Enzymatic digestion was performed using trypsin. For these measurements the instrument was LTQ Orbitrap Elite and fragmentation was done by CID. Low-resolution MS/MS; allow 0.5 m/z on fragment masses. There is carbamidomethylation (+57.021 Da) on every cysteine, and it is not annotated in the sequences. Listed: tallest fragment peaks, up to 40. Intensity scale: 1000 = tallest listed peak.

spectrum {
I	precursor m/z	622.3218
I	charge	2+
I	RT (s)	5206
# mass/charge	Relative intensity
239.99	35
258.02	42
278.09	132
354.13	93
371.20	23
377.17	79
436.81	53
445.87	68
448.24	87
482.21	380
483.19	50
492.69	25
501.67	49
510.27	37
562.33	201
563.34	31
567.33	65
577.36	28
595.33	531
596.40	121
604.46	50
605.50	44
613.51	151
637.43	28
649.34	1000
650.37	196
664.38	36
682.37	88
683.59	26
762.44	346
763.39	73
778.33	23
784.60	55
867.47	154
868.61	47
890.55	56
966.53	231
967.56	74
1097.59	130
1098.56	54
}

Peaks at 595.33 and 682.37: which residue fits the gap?
The gap comes to 87.04. The residue that fits is serine (S), residue mass 87.03.

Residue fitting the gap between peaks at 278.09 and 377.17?
Spacing 99.08 -> valine (V), residue mass 99.07.

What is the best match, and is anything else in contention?
[Gln->pyro-Glu]-QLEQLSNAVMK
Match confidence: 0.99

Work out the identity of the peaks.
278.09 is y2 | 354.13 is b3 | 377.17 is y3 | 445.87 is y8^2 | 448.24 is y4 | 482.21 is b4 | 483.19 is b4 M+1 | 510.27 is y9^2 | 562.33 is y5 | 563.34 is y5 M+1 | 577.36 is b5-18 | 595.33 is b5 | 596.40 is b5 M+1 | 613.51 is precursor-18^2 | 649.34 is y6 | 650.37 is y6 M+1 | 664.38 is b6-18 | 682.37 is b6 | 762.44 is y7 | 763.39 is y7 M+1 | 778.33 is b7-18 | 867.47 is b8 | 868.61 is b8 M+1 | 890.55 is y8 | 966.53 is b9 | 967.56 is b9 M+1 | 1097.59 is b10 | 1098.56 is b10 M+1